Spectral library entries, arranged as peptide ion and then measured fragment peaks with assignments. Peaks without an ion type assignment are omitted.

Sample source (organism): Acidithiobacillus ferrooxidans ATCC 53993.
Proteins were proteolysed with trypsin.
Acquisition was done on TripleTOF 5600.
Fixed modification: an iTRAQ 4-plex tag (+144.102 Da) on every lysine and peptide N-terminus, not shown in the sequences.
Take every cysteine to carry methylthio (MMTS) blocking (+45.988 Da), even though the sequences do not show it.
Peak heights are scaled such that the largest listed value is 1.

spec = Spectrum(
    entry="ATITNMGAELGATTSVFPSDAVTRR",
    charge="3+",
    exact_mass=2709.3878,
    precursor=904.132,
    mz_array=[175.121,216.150,317.194,402.283,412.264,430.277,531.316,585.343,602.366,645.360,776.399,833.430,884.460,901.476,1031.517,1033.497,1048.551,1146.591,1203.614,1217.625,1318.666,1419.710,1547.791,1677.890,2281.099,2495.243],
    intensity_array=[0.33,0.42,0.62,0.41,0.37,0.85,0.34,0.43,0.36,1.00,0.55,0.66,0.67,0.63,0.67,0.95,0.30,0.24,0.30,0.32,0.28,0.27,0.39,0.30,0.86,0.58],
    ann=["y1","b1","b2","a3","b3-H2O","b3","b4","y5-NH3","y5","b5","b6","b7","y8-NH3","y8","y9-NH3","b9","y9","b10","b11","y11-NH3","y12-NH3","y13-NH3","y15-NH3","y16","y22","y24"]
)
Confidence: secure, 99%

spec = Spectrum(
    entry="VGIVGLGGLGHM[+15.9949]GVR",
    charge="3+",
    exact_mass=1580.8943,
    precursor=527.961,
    mz_array=[110.073,175.121,301.199,386.288,513.356,570.372,608.323,672.319,778.434,797.498,835.450,899.458],
    intensity_array=[0.38,0.22,0.52,1.00,0.34,0.99,0.70,0.28,0.19,0.31,0.80,0.13],
    ann=["imm H","y1","b2","a3","b4","b5","y6-CH4SO","y6","y8-CH4SO","b8","y9-CH4SO","y9"]
)
Confidence: secure, 99%

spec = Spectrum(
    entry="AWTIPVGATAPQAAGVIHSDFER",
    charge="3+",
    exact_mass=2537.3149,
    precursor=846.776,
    mz_array=[145.109,159.091,175.115,216.147,226.122,402.227,451.229,485.258,497.267,503.268,566.257,598.338,616.352,653.298,790.338,869.488,903.433,1002.491,1130.534,1201.580,1329.642,1409.669,1426.692,1479.781,1497.760,1598.781],
    intensity_array=[0.17,0.10,0.10,0.17,0.22,0.14,0.27,1.00,0.10,0.36,0.20,0.49,0.79,0.22,0.29,0.16,0.36,0.18,0.42,0.31,0.19,0.14,0.74,0.14,0.10,0.16],
    ann=["whole tag","imm W","y1","b1","y3^2+","b2","y3","b3-H2O","internal-PVGATA","b3","y4","b4-H2O","b4","y5","y6","b7","y7","y8","y10","y11","y12","y13-NH3","y13","b14","y14","y15"]
)
Confidence: secure, 99%